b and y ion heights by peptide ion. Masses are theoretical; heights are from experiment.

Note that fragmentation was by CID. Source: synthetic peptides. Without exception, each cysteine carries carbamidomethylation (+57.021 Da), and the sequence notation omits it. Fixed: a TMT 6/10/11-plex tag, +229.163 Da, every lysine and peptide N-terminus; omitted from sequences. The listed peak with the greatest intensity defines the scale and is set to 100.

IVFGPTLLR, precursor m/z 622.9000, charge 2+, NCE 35
175.12|2 = y1
288.20|2 = y2
343.25|55 = b1
401.29|3 = y3
442.32|44 = b2
589.39|27 = b3
599.39|10 = y5
646.41|28 = b4
656.41|34 = y6
803.48|64 = y7
844.51|25 = b6
902.55|100 = y8
957.60|31 = b7
1070.68|28 = b8

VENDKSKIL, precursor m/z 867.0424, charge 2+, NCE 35
329.24|6 = b1
458.28|14 = b2
522.81|2 = b5^2
523.87|40 = y5^2
566.32|2 = b6^2
572.32|6 = b3
581.38|3 = y6^2
602.44|6 = y3
638.41|25 = y7^2
687.35|64 = b4
689.48|12 = y4
702.93|7 = y8^2
744.95|94 = b7^2
801.50|100 = b8^2
1044.61|6 = b5
1046.73|57 = y5
1131.64|4 = b6
1161.76|5 = y6
1275.80|10 = y7
1404.85|12 = y8

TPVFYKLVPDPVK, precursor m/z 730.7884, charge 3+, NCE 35
331.22|9 = b1
376.28|13 = y1
475.34|2 = y2
527.34|1 = b3
572.40|100 = y3
597.87|8 = b6^2
654.41|30 = b7^2
674.41|2 = b4
687.42|2 = y4
703.94|64 = b8^2
758.98|1 = y9^2
784.48|44 = y5
809.98|78 = b10^2
832.51|2 = y10^2
837.47|1 = b5
883.55|5 = y6
908.04|4 = b12^2
930.57|28 = y12^2
996.63|3 = y7
1406.88|1 = b8